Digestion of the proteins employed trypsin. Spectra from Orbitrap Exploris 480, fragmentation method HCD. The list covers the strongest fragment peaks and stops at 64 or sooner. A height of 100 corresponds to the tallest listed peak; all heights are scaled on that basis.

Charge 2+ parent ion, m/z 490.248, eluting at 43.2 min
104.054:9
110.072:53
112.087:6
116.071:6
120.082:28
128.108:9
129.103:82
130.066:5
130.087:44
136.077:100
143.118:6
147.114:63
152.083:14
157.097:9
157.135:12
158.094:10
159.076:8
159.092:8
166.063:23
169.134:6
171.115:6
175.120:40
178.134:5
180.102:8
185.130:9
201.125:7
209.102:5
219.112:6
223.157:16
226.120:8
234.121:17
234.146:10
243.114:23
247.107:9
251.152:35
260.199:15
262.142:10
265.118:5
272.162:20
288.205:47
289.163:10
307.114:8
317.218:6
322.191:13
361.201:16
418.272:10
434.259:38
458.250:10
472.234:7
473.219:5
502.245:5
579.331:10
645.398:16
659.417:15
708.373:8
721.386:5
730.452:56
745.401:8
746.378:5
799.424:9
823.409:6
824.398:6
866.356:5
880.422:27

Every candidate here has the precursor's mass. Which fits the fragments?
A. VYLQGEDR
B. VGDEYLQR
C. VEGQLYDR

Option B. A count of matched b and y ions gives 2 for A, 6 for B and 2 for C.

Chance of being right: 99%
Annotation: 112.087 = R-NH3 immonium; 129.103 = a2; 136.077 = Y immonium; 157.097 = b2; 158.094 = y1-NH3; 175.120 = y1; 579.331 = y4; 708.373 = y5; 823.409 = y6; 880.422 = y7
Probable second peptide in the scan: LHALQTGLK [z=2] - 147.114 = y1; 251.152 = b2; 260.199 = y2; 317.218 = y3; 322.191 = b3; 418.272 = y4; 659.417 = y6; 730.452 = y7